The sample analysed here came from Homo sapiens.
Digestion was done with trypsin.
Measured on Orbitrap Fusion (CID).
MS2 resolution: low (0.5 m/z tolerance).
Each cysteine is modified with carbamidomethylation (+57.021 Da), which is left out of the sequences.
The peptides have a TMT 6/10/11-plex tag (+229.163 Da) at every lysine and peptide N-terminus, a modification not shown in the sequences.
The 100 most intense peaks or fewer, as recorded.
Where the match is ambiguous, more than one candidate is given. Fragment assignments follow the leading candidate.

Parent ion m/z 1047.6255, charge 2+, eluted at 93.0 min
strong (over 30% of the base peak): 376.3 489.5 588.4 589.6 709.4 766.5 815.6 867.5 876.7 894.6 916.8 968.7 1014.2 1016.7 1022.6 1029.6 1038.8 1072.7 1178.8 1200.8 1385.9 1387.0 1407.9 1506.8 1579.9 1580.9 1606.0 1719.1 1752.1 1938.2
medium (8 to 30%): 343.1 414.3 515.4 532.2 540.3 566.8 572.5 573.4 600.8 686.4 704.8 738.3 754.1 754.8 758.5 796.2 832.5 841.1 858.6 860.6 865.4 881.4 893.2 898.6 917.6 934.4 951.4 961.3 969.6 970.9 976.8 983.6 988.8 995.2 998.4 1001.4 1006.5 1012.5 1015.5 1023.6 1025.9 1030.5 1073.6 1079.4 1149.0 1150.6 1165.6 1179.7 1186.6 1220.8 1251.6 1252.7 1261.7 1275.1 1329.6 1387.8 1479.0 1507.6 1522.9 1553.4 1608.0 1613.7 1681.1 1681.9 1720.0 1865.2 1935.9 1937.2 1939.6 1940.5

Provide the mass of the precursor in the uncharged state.
The expression (m/z − 1.00728) × 2 evaluates to 2093.236 Da.

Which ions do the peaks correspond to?
y1 376.3, y2 489.5, y3 588.4, y5 815.6, y6 916.8, y8 1072.7, y9 1200.8, y11 1385.9, y12 1522.9, y13 1579.9, y14 1681.1, y14²⁺ 841.1, y15 1752.1, y15²⁺ 876.7, b2 414.3, b3 515.4, b4 572.5, b5 709.4, b6 766.5, b7 894.6, b8 1022.6, b10 1178.8, b12 1407.9, b13 1506.8, b13²⁺ 754.1, b14 1606.0, b15 1719.1, y6-H2O 898.6, b11-H2O 1261.7, parent-H2O²⁺ 1038.8, b4+i 573.4, b8+i 1023.6, y8+i 1073.6, b10+i 1179.7, y11+i 1387.0, y13+i 1580.9, y14+i 1681.9, b15+i 1720.0

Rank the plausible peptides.
IATGHGQQGVTQVVLK
Match probability: 0.99